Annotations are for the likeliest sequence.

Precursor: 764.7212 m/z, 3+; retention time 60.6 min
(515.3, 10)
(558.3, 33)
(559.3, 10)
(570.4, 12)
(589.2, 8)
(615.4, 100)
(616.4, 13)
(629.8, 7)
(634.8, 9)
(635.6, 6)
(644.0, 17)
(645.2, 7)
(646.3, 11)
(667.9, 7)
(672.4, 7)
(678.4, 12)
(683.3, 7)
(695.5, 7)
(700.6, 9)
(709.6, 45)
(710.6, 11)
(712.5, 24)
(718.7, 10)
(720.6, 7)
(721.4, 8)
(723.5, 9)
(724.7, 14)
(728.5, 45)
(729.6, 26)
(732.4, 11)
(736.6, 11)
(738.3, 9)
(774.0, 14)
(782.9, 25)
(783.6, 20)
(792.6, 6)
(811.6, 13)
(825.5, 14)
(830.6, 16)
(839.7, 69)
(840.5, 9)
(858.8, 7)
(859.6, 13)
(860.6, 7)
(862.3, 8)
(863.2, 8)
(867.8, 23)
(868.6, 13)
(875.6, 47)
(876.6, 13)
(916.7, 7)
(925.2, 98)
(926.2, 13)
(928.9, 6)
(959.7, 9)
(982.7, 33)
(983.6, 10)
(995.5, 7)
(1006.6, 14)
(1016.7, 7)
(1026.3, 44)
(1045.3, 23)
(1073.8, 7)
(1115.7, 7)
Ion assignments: 558.3: y6, 559.3: y6 isotope, 570.4: b12²⁺, 615.4: y7, 616.4: y7 isotope, 644.0: b13²⁺, 700.6: b14-H2O²⁺, 709.6: b14²⁺, 728.5: y8, 729.6: y8 isotope, 774.0: b15-H2O²⁺, 782.9: b15²⁺, 830.6: b16-H2O²⁺, 839.7: b16²⁺, 875.6: y9, 925.2: y18²⁺, 982.7: y19²⁺, 1006.6: y10, 1026.3: y20²⁺, 1045.3: b21²⁺
First choice: AGLSDPNRPSGSFMFLGPTGVGK 99%
PTMs: none; Chemical formula: C101H158N28O31S; Calculated monoisotopic mass: 2291.1369 Da; Intensity explained: 61%; Precursor neutral mass: 2291.142 Da

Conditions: The sample was digested using trypsin. Fragments were measured at unit resolution, so match them within 0.5 m/z.